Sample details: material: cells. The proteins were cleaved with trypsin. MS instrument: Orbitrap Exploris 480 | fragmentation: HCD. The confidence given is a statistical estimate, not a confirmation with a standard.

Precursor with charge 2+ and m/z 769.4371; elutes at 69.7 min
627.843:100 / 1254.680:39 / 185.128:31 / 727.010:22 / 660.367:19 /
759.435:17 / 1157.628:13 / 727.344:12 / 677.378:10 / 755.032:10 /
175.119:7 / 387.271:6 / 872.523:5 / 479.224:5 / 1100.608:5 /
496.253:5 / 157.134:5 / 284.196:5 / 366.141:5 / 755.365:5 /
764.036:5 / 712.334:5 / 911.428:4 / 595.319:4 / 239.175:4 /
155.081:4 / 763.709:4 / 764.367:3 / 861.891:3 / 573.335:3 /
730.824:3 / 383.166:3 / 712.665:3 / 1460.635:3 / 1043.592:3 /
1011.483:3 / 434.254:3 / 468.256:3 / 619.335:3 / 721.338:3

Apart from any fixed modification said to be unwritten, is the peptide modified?
No reportable modification.

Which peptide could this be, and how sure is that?
IAVPGGGNLVSADLVR
Chance of being right: 0.99

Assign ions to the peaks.
627.843: y13++, 1254.680: y13, 185.128: b2, 660.367: y6, 759.435: y7, 1157.628: y12, 677.378: y14++, 175.119: y1, 387.271: y3, 872.523: y8, 1100.608: y11, 496.253: internal PGGGNL, 157.134: a2, 284.196: b3, 155.081: internal PG, 573.335: y5, 383.166: internal PGGGN, 1043.592: y10, 619.335: y13-NH3++

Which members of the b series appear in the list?
b2 and b3.